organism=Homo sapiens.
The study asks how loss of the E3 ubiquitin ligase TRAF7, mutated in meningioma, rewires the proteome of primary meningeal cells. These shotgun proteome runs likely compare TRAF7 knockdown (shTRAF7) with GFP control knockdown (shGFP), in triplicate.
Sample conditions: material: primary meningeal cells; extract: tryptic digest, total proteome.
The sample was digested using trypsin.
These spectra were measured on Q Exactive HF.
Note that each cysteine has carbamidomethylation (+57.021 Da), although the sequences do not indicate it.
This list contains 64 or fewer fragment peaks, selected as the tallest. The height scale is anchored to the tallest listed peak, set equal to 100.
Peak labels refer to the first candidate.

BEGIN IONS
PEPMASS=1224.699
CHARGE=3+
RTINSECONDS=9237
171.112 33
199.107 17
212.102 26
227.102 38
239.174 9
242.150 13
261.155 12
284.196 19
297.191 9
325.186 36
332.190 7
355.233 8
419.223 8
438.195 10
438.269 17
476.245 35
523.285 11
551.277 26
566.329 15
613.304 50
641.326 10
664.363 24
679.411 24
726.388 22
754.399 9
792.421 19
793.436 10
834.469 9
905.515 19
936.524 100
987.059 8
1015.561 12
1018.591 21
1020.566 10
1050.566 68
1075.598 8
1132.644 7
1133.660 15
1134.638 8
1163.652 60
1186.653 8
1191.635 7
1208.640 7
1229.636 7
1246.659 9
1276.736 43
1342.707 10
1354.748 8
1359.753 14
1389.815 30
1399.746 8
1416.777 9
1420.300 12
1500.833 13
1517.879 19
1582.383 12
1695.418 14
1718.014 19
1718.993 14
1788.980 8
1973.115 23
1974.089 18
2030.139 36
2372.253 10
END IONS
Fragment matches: 171.112: b2 | 199.107: internal PE-CO | 212.102: internal PN | 227.102: internal PE | 242.150: internal LQ | 261.155: y3 | 284.196: b3 | 325.186: internal PNI | 332.190: y4 | 355.233: internal ILQ | 419.223: y5 | 438.195: internal PEPN | 438.269: internal PNIL | 476.245: y6 | 551.277: internal PEPNI | 566.329: internal PNILQ | 613.304: y7 | 664.363: internal PEPNIL | 679.411: internal PNILQL | 726.388: y8 | 834.469: b8 | 936.524: y10 | 987.059: y20(2+) | 1015.561: y21(2+) | 1050.566: y11 | 1163.652: y12 | 1276.736: y13 | 1354.748: y27-NH3(2+) | 1389.815: y14 | 1517.879: y15 | 1973.115: y20 | 2030.139: y21
Likeliest peptide: GLLPEPNILQLLNNLGPSASLQLLLNPLLHGSAGGK (very high, 99%)
Formula: C166H279N45O48; Intensity explained: 70%; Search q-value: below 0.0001; Taxon: Homo sapiens; Observed mass: 3671.075 Da; Residues the ladder does not order: G1-L2, P4-I8, L9-L15, P17-L21, P27-L28, G34-K36